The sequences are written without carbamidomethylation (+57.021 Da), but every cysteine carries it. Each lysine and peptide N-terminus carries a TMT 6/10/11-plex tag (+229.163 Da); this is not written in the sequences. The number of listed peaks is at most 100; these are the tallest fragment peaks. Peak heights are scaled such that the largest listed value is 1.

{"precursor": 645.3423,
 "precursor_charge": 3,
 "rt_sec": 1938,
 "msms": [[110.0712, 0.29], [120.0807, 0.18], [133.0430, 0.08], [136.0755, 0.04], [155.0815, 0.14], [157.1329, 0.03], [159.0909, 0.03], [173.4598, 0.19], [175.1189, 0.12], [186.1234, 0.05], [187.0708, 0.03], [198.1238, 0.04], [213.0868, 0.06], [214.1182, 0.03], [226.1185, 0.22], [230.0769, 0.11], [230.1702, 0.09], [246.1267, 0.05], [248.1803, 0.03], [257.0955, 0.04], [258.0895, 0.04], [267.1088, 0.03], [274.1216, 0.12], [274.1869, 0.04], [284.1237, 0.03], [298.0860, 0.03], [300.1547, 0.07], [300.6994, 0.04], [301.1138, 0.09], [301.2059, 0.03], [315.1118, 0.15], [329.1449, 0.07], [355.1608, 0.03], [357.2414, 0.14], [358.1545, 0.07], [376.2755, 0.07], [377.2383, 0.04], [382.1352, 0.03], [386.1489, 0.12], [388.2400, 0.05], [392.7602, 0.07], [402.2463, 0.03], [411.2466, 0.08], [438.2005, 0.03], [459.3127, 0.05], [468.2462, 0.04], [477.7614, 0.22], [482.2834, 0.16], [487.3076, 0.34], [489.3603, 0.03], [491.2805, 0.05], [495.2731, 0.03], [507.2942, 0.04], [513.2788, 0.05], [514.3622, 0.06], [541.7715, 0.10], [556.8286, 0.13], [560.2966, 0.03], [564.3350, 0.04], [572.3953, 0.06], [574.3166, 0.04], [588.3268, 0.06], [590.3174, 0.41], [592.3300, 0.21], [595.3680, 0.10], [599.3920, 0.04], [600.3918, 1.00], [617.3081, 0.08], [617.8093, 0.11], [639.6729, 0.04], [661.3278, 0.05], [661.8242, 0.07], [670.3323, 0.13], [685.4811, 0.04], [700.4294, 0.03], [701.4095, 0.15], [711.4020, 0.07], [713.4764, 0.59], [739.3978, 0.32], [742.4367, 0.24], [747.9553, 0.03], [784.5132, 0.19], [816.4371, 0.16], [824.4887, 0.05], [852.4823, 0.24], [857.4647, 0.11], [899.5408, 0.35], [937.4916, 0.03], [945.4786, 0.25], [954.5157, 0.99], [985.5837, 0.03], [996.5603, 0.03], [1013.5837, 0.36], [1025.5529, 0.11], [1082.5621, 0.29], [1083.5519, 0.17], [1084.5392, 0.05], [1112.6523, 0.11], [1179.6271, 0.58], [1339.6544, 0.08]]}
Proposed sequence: FNTFIHEDIWNIR [very strong, 99%]
Formula: C88[13C]4H133N22[15N]O23; Precursor error: +0.1 ppm; Matched intensity: 22%; Bond coverage: 11 of 12; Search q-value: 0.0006; Organism: Homo sapiens; Neutral mass: 1933.005 Da
Matched peaks:
- 739.3978: b4
- 110.0712: immonium H
- 945.4786: y7
- 852.4823: b5
- 592.3300: b3
- 120.0807: immonium F
- 816.4371: y6
- 701.4095: y5
- 175.1189: y1
- 617.8093: b8 2+ M+1
- 541.7715: y8 2+
- 230.1702: tag ion
- 617.3081: b8 2+
- 711.4020: a4
- 588.3268: y4
- 491.2805: b2
- 824.4887: a5
- 639.6729: precursor-NH3 3+
- 377.2383: b1
- 574.3166: b3-H2O
- 564.3350: a3
- 495.2731: b6 2+
- 159.0909: immonium W
- 402.2463: y3

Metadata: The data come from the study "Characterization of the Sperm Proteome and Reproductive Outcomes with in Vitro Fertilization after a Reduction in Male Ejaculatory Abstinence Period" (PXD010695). Sample source (organism): Homo sapiens. The sample: material: sperm from semen; clinical group: normal. Enzyme: trypsin. Mass spectrometer Orbitrap Fusion, fragmentation HCD.